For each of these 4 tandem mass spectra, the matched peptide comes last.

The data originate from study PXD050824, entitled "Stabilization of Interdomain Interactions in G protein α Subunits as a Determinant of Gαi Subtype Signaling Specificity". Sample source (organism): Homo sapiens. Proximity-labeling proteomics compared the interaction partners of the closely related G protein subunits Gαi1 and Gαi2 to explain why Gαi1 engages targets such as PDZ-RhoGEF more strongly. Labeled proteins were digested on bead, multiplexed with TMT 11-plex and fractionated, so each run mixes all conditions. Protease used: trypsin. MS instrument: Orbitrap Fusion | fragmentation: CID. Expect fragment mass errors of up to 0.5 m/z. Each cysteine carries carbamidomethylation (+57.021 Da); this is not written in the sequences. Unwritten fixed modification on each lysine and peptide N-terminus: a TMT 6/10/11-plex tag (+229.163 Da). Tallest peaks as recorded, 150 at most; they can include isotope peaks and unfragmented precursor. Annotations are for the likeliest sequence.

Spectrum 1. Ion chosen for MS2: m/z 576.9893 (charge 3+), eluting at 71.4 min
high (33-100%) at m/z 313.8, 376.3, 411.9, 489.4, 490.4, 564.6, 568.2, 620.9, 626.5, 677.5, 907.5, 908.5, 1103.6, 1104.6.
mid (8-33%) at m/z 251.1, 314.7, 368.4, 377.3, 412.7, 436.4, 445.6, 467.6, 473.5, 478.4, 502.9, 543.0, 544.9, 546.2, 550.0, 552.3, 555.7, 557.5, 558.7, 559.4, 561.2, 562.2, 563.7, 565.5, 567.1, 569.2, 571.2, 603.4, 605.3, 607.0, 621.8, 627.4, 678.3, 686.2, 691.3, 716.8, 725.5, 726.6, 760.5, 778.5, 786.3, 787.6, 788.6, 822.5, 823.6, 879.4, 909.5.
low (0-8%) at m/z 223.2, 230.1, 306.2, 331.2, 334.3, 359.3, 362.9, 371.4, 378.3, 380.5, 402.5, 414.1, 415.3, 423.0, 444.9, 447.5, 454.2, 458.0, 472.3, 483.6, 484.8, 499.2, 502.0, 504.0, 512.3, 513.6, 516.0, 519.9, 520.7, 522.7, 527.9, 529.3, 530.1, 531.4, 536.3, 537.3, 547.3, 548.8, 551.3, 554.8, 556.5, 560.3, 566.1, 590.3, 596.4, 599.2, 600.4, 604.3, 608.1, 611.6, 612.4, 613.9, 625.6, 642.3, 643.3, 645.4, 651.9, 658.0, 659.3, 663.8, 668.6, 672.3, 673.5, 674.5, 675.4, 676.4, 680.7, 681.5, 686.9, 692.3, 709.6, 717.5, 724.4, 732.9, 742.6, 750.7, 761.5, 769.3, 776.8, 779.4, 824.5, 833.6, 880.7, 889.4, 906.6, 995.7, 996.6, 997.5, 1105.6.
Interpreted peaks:
mz,ion
376.3,y1 +K
489.4,y2 +L
626.5,y3 +H
313.8,y3++
725.5,y4 +V
822.5,y5 +P
411.9,y5++
686.2,y11++
590.3,b4
691.3,b5 +T
778.5,b6 +S
907.5,b7 +E
502.9,b8++ +P
1103.6,b9 +V
552.3,b9++
620.9,b10++ +H
677.5,b11++ +L
760.5,b6-H2O
331.2,a1
571.2,prec-H2O+++
377.3,y1 isotope
490.4,y2 isotope
627.4,y3 isotope
692.3,b5 isotope
761.5,b6-H2O isotope
779.4,b6 isotope
823.6,y5 isotope
908.5,b7 isotope
1104.6,b9 isotope
Sequence: ESSGTSEPVHLK
Match probability: 0.99
Close rivals: none
Matched intensity: 52%
Source protein: Ras GTPase-activating protein 2 (RASA2, Q15283)
Stretches of unproven order: S2-G4

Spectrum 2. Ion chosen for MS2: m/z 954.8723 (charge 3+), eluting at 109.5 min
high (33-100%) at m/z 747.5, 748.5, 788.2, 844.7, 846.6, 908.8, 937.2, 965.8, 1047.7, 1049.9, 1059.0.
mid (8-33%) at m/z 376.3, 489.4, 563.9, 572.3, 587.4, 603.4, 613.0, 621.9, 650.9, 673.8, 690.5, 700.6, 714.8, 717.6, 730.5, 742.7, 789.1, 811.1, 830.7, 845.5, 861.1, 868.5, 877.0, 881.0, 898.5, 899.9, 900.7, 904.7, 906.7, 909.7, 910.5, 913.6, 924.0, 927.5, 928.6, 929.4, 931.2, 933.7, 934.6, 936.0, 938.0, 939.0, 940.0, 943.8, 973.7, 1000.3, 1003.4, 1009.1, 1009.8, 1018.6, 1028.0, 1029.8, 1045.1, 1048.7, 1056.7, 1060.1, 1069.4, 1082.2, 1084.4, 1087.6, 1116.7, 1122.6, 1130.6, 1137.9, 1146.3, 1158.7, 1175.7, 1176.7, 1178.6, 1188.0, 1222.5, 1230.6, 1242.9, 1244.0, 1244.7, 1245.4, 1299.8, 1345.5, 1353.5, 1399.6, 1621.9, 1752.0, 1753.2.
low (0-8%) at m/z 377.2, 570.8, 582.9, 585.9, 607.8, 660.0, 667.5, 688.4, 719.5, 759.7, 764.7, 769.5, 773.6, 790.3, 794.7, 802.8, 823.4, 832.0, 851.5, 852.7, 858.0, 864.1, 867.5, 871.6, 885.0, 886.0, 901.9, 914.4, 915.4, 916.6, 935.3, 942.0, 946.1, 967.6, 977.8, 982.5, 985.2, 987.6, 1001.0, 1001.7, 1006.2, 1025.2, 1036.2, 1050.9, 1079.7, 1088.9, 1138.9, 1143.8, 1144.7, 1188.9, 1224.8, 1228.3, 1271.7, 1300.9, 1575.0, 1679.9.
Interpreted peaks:
mz,ion
376.3,y1 +K
489.4,y2 +I
603.4,y3 +N
690.5,y4 +S
747.5,y5 +G
846.6,y6 +V
933.7,y7 +S
1047.7,y8 +N
1175.7,y9 +Q
811.1,y13++
940.0,y16++ +ASV
1082.2,y19++ +PTS
587.4,b1 +K
700.6,b2 +L
898.5,b4 +PT
1056.7,b6 +SA
1143.8,b7 +S
1242.9,b8 +V
621.9,b8++
1299.8,b9 +G
1575.0,b11 +CD
788.2,b11++
844.7,b12++ +I
908.8,b13++ +Q
965.8,b14++ +N
1009.1,b15++ +S
1059.0,b16++ +V
1130.6,b18++ +GS
1188.0,b19++ +N
1244.0,b20++ +I
916.6,y7-NH3
1158.7,y9-NH3
967.6,b5-H2O
1224.8,b8-H2O
1000.3,b15-H2O++
1049.9,b16-H2O++
730.5,b10++ or y5-NH3
748.5,y5 isotope
1048.7,y8 isotope
1300.9,b9 isotope
Sequence: KLPTSASVGCDIQNSVGSNIK
Match probability: 0.99
Close rivals: none
Matched intensity: 48%
Source protein: Zinc finger protein 644 (ZNF644, Q9H582)
Stretches of unproven order: P3-T4, C10-D11

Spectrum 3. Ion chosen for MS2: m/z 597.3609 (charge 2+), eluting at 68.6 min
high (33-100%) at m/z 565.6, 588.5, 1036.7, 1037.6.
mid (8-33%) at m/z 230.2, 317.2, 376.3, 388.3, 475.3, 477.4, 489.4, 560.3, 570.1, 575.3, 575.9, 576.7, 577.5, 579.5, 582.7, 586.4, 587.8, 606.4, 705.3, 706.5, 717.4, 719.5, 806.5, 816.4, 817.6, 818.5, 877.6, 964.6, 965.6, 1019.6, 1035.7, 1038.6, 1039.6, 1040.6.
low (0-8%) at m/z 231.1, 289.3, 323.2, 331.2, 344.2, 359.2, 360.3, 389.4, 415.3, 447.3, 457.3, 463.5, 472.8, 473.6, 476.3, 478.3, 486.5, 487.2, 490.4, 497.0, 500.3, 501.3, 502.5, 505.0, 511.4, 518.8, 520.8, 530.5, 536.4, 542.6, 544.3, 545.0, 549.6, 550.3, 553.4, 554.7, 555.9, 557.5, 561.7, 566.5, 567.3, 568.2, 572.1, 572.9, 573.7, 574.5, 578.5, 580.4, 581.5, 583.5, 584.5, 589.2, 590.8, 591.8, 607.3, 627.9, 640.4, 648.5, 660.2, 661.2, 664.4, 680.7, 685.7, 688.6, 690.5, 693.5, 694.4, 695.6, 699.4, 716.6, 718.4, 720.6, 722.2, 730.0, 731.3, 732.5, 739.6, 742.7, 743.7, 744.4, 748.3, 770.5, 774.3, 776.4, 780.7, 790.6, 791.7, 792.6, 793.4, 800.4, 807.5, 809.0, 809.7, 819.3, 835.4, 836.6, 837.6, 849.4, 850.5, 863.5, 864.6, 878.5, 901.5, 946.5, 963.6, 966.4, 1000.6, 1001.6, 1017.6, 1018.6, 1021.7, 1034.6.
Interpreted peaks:
mz,ion
376.3,y1 +K
477.4,y2 +T
606.4,y3 +E
719.5,y4 +L
806.5,y5 +S
877.6,y6 +A
317.2,b1 +S
388.3,b2 +A
475.3,b3 +S
717.4,b5 +LE
457.3,b3-H2O
289.3,a1
447.3,a3
588.5,prec-H2O++
389.4,b2 isotope
476.3,b3 isotope
478.3,y2 isotope
607.3,y3 isotope
718.4,b5 isotope
720.6,y4 isotope
807.5,y5 isotope
878.5,y6 isotope
Sequence: SASLETK
Match probability: 0.99
Close rivals: none
Matched intensity: 24%
Source protein: Tight junction protein 1 (TJP1, Q07157)
Stretches of unproven order: none

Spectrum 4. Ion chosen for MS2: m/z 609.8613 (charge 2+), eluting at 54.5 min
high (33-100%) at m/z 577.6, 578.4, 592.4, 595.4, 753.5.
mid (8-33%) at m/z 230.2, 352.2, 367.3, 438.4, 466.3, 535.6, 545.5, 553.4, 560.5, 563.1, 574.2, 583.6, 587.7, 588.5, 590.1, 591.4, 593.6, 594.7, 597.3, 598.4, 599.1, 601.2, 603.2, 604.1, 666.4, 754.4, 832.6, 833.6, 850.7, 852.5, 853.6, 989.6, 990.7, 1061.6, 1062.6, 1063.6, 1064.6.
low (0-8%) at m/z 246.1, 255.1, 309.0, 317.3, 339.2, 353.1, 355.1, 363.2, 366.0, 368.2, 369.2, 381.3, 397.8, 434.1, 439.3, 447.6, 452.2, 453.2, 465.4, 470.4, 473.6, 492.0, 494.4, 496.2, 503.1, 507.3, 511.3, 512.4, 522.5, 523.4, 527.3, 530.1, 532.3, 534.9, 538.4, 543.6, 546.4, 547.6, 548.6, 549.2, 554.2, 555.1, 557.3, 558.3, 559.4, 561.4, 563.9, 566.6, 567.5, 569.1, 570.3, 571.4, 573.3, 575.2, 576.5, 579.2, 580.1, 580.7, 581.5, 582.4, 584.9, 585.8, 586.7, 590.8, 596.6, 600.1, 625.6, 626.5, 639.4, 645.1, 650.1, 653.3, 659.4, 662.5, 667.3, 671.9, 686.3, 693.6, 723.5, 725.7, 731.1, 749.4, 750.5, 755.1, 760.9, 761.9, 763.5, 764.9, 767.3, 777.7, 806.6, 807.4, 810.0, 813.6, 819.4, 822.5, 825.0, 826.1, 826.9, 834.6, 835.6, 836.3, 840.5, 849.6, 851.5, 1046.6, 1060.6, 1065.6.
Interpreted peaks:
mz,ion
666.4,y6
753.5,y7 +S
852.5,y8 +V
367.3,b1 +H
466.3,b2 +V
553.4,b3 +S
749.4,b5 +PV
850.7,b6 +T
352.2,y3-NH3
832.6,b6-H2O
438.4,a2
601.2,prec-H2O++
368.2,b1 isotope
554.2,b3 isotope
667.3,y6 isotope
754.4,y7 isotope
851.5,b6 isotope
853.6,y8 isotope
Sequence: HVSPVTPPR
Match probability: 0.99
Close rivals: none
Matched intensity: 18%
Source protein: Disintegrin and metalloproteinase domain-containing protein 9 (ADAM9, Q13443)
Stretches of unproven order: P4-V5, P7-R9